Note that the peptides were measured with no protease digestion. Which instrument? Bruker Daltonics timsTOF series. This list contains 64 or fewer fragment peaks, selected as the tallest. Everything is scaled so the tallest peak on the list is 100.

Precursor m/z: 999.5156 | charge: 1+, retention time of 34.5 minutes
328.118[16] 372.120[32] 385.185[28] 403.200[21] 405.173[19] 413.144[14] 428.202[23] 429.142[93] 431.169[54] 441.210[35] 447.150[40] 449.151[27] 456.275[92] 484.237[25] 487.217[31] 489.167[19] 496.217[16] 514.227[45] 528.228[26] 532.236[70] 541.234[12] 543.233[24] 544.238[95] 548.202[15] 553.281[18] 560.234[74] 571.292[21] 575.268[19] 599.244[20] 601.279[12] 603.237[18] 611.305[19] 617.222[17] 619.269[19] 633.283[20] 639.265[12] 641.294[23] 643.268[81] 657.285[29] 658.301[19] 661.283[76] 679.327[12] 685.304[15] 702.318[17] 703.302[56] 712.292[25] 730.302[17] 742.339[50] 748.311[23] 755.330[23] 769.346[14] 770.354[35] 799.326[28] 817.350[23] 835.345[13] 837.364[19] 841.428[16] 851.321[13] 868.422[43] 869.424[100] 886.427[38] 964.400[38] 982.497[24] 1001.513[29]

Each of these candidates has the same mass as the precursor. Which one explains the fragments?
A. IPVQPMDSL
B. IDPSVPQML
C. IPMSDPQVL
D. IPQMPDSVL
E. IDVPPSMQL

C

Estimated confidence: 0.99
Matched peaks:
mz,ion
456.275,y4
544.238,b5
553.281,y5-H2O
571.292,y5
641.294,b6
769.346,b7
868.422,b8
886.427,y8
982.497,precursor-NH3